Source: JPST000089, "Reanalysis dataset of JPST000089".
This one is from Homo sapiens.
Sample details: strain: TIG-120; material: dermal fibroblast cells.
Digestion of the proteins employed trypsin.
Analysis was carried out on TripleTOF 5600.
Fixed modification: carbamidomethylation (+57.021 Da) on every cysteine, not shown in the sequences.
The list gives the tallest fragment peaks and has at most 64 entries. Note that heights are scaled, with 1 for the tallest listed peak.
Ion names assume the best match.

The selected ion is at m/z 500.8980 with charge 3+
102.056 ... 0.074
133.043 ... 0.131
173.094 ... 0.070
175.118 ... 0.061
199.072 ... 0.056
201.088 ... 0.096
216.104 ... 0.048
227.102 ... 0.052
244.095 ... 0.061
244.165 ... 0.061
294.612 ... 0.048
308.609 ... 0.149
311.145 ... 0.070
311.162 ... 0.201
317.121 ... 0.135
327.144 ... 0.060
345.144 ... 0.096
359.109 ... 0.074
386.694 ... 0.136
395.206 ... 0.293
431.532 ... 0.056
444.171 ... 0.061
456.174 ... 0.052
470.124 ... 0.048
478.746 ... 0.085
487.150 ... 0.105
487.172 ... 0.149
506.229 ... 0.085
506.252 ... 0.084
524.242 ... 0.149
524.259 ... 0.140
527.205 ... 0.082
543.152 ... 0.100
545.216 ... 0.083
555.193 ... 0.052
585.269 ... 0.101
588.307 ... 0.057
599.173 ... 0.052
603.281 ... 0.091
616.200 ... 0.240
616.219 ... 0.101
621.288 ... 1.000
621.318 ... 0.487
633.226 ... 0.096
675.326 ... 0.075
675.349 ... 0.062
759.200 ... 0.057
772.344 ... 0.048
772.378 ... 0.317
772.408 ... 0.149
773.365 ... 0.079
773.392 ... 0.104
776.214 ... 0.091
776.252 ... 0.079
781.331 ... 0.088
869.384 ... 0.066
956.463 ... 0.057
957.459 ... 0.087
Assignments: 244.165 y2+, 588.307 y5+, 675.326 y6+, 772.378 y7+, 386.694 y7++, 956.463 y9+, 201.088 b2+, 444.171 b5+, 545.216 b6+, 527.205 b6-H2O+, 173.094 a2+
Sequence: AEDGATPSPSNETPK (prob. 0.99)
PTMs: none
Chemical formula: C61H97N17O27
Calculated monoisotopic mass: 1499.6740 Da
Intensity explained: 16%
Backbone bonds with an ion: 7 of 14
Protein match: Myristoylated alanine-rich C-kinase substrate (MARCKS, P29966)